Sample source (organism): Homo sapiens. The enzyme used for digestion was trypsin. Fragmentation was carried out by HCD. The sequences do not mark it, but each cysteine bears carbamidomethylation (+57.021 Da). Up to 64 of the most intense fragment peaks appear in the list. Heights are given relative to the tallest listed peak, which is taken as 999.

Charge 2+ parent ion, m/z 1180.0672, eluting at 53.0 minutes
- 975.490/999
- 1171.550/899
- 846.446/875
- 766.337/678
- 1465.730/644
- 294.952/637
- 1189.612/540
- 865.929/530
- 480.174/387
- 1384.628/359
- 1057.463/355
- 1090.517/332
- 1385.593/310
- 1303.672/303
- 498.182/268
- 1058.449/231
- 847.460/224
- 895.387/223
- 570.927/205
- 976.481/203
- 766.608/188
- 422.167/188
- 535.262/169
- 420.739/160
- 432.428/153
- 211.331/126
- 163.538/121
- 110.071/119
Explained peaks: y4 535.26, y7 +PTL 846.45, y8 +E 975.49, y9 +D 1090.52, y12 +YLV 1465.73, y14 2+ +HQ 865.93, b7 766.34, b9 +QY 1057.46, b12 +LVD 1384.63, b5-H2O 498.18, parent-NH3 2+ 1171.55, imm(H) 110.07
Interpretation: (pyro)-QSETSIHQYLVDEPTLSWSR
Probability correct: 0.90
Alternative assignments: -
Molecular formula: C104H155N27O36
Share of listed intensity explained: 60%
Bonds covered: 8 of 19
Organism: Homo sapiens